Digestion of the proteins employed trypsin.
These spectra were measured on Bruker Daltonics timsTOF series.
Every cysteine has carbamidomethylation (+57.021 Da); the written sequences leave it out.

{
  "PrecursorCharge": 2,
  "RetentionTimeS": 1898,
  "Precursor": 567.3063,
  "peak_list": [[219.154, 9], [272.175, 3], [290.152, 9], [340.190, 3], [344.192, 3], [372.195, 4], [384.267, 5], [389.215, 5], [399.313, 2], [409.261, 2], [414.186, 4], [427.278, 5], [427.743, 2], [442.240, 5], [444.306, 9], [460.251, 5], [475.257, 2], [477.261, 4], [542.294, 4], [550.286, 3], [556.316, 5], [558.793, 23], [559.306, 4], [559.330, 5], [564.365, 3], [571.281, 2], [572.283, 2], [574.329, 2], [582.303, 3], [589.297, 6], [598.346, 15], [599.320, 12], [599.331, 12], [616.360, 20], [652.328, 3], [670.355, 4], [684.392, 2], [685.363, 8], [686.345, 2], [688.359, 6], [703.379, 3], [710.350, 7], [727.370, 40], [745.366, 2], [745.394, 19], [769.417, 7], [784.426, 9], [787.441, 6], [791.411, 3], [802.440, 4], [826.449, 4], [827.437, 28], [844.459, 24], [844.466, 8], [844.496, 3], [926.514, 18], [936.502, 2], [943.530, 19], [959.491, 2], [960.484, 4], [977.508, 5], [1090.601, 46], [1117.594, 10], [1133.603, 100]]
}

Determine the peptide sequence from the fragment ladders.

The precursor is at m/z 567.3063, its charge is 2+, and its neutral mass is 1132.598 Da.

We read the y series from the C-terminus, starting from water plus a proton (19.018):
y? 444.306: +425.288 = an unread stretch
y? 559.330: +115.024 = D
y? 616.360: +57.030 = G
y? 745.394: +129.034 = E
y? 844.466: +99.072 = V
y? 943.530: +99.064 = V
Delta mass, final y ion to intact peptide (MH+): 190.08 = F with the terminal +43.01

b series (read from the N-terminus; start 1.007, a proton):
b? 290.152: +289.145 = an unread stretch
b? 389.215: +99.063 = V
b? 959.491: +570.276 = an unread stretch
From the last b ion to the whole peptide (MH+ - H2O): 156.10 = R

The complement of y 444.306 lies 269.18 from b 959.491: a gap that fits L/I + R (order open)

That gives [Carbamyl]-FVVEGD[269.18 Da]R; these steps do not settle the rest.

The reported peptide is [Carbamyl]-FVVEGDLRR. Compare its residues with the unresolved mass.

Gap 269.18 -> LR (269.185)
Calculated mass 1132.599 Da; observed 1132.598 Da.

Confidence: probable, 85%
Matched peaks:
- 1133.603: prec
- 727.370: y_6-H2O
- 827.437: y_7-NH3
- 558.793: prec-NH3++
- 616.360: y_5
- 943.530: y_8
- 745.394: y_6
- 926.514: y_8-NH3
- 598.346: y_5-H2O
- 599.331: y_5-NH3
- 290.152: b_2
- 444.306: y_3
- 844.466: y_7
- 442.240: internal-GDLR
- 427.278: y_3-NH3
- 559.330: y_4
- 389.215: b_3
- 826.449: y_7-H2O
- 542.294: y_4-NH3
- 959.491: b_8